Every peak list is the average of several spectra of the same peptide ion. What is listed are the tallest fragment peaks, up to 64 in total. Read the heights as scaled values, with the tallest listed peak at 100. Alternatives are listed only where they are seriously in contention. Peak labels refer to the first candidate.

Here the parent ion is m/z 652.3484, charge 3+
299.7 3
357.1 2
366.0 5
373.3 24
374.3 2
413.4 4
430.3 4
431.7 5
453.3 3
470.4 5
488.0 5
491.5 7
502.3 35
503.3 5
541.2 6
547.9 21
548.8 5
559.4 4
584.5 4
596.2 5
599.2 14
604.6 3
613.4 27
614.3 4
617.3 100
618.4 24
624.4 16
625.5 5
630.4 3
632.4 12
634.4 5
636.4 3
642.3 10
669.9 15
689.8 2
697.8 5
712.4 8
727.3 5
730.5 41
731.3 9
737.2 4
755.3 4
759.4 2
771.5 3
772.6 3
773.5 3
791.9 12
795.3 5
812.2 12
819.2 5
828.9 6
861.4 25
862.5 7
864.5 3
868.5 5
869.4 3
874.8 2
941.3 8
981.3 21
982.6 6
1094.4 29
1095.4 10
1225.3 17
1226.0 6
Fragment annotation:
  373.3 y3 +PTR
  502.3 y4 +E
  617.3 y5 +D
  730.5 y6 +L
  861.4 y7 +M
  488.0 y8 2+ +L
  413.4 b3 +WLL
  642.3 b5 +TQ
  868.5 b7 +PE
  981.3 b8 +I
  491.5 b8 2+
  1094.4 b9 +L
  547.9 b9 2+
  613.4 b10 2+ +M
  669.9 b11 2+ +L
  791.9 b13 2+ +DE
  599.2 y5-H2O
  624.4 b5-H2O
  374.3 y3 isotope
  503.3 y4 isotope
  618.4 y5 isotope
  625.5 b5-H2O isotope
  862.5 y7 isotope
  869.4 b7 isotope
  1095.4 b9 isotope
Suggested sequence: WLLTQPEILMLDEPTR
Probability: 99%
Modified residues: none; Molecular formula: C89H143N21O26S; Cleavages seen: 9 of 15; Taxon: Escherichia coli

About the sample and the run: The material is from Escherichia coli. Fragmentation was carried out by CID. Fragment m/z values are accurate only to about 0.5.